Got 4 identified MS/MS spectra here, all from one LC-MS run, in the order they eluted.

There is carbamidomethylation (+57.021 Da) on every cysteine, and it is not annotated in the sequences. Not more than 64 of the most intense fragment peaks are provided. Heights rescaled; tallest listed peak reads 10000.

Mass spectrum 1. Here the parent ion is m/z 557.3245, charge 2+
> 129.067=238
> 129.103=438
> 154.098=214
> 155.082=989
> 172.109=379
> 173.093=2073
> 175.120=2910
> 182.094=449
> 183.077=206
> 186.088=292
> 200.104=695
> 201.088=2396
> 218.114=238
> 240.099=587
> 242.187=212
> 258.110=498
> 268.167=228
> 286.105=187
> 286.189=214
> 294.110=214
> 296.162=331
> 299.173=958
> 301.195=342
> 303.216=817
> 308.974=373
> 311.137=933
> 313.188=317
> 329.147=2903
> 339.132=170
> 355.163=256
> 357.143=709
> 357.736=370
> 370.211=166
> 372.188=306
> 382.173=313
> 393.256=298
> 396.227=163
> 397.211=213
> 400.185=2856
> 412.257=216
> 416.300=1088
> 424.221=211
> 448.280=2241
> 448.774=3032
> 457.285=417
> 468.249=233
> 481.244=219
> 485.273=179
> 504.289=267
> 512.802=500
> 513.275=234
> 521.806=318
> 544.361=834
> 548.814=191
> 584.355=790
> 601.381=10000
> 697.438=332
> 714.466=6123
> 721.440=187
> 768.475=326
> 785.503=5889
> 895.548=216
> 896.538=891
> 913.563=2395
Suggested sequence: AEQAIGQLKR, 0.99
Modifications: none | Chemical formula: C47H84N16O15 | Bonds covered: 9 of 9 | Stretches of unproven order: none
Ion assignments: int QA-CO = 172.11, a2 = 173.09, y1 = 175.12, b2-H2O = 183.08, int GQ = 186.09, int QA = 200.10, b2 = 201.09, int EQ-H2O = 240.10, int LK = 242.19, int EQ = 258.11, y2-NH3 = 286.19, int IGQ = 299.17, y5++ = 301.20, y2 = 303.22, b3-H2O = 311.14, int QAI = 313.19, b3 = 329.15, y6++ = 357.74, int QAIG = 370.21, a4 = 372.19, b4-H2O = 382.17, y7++ = 393.26, b4 = 400.19, int IGQL = 412.26, y3 = 416.30, y8-NH3++ = 448.77, y8++ = 457.29, y9-H2O++ = 512.80, y9++ = 521.81, y4 = 544.36, precursor-NH3++ = 548.81, y5-NH3 = 584.36, y5 = 601.38, y6-NH3 = 697.44, y6 = 714.47, y7-NH3 = 768.48, y7 = 785.50, y8-NH3 = 896.54, y8 = 913.56

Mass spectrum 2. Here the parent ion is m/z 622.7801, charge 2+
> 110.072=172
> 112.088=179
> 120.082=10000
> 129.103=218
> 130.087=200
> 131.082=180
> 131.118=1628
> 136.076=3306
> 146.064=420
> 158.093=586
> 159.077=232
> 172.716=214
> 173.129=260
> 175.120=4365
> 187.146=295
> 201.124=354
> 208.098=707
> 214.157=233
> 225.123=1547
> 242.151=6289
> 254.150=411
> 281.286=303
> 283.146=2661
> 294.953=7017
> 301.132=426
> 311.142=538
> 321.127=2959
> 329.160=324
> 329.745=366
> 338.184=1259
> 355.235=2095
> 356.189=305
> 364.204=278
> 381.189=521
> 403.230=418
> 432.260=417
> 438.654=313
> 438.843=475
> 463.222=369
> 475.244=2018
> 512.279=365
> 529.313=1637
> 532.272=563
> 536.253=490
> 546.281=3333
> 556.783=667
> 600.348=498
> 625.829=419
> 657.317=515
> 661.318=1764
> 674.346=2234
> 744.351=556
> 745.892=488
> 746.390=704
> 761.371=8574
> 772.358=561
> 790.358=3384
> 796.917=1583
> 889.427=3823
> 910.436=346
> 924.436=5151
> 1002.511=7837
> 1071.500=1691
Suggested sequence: [Acetyl]-MFYSQAHYR, 0.99
Modifications: acetylation on the N-terminus | Chemical formula: C57H77N15O15S | Bonds covered: 8 of 8 | Stretches of unproven order: none
Ion assignments: H immonium = 110.07, R-NH3 immonium = 112.09, F immonium = 120.08, Y immonium = 136.08, a1 = 146.06, y1-NH3 = 158.09, y1 = 175.12, int FY-CO = 283.15, int HY = 301.13, int FY = 311.14, b2 = 321.13, y5-NH3++ = 329.16, y2 = 338.18, y6++ = 381.19, y3 = 475.24, y8++ = 536.25, y4 = 546.28, y5-NH3 = 657.32, y5 = 674.35, y6-NH3 = 744.35, y6 = 761.37, y7 = 924.44, y8 = 1071.50

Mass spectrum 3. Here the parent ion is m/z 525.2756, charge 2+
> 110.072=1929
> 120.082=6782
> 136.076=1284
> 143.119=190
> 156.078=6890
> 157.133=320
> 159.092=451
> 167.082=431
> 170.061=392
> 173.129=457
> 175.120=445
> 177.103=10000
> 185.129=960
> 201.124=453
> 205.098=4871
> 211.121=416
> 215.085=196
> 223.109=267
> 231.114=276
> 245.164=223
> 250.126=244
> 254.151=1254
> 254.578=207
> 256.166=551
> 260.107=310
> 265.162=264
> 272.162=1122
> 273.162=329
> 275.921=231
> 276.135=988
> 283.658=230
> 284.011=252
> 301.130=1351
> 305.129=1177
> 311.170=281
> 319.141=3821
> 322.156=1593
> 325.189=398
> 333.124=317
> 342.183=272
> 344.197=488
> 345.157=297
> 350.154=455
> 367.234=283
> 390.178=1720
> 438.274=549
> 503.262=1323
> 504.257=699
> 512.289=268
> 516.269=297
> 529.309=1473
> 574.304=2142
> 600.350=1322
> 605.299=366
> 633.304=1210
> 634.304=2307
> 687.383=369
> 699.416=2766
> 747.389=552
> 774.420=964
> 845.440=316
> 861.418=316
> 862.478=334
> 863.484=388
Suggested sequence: GFASLALAYH, 0.99
Modifications: none | Chemical formula: C50H72N12O13 | Bonds covered: 8 of 9 | Stretches of unproven order: G1-F2
Ion assignments: H immonium = 110.07, F immonium = 120.08, Y immonium = 136.08, y1 = 156.08, int LA-CO = 157.13, int SL-CO = 173.13, a2 = 177.10, int LA = 185.13, int SL = 201.12, b2 = 205.10, int ASL-H2O = 254.15, int ALA = 256.17, int ASL = 272.16, b3 = 276.14, y2-H2O = 301.13, y2 = 319.14, y6++ = 344.20, b4-H2O = 345.16, y3 = 390.18, y4 = 503.26, precursor-H2O++ = 516.27, y5 = 574.30, y6 = 687.38, y7 = 774.42, y8 = 845.44

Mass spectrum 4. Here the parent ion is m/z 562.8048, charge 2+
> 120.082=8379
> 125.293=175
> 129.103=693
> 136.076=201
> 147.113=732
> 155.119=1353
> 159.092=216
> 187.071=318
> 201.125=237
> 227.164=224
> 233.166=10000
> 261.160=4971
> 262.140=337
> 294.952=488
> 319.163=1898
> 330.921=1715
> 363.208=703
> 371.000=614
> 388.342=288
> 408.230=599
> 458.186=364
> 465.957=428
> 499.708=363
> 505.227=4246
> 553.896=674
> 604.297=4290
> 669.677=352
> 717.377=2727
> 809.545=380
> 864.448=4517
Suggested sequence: FLFIVGEGDK, 0.99
Modifications: none | Chemical formula: C54H81N11O15 | Bonds covered: 7 of 9 | Stretches of unproven order: F1-L2, G6-E7
Ion assignments: F immonium = 120.08, y1-H2O = 129.10, y1 = 147.11, int GE = 187.07, a2 = 233.17, b2 = 261.16, y2 = 262.14, y3 = 319.16, b3 = 408.23, y5 = 505.23, y6 = 604.30, y7 = 717.38, y8 = 864.45

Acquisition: The sample comes from Homo sapiens. MS2 fragmentation method: HCD.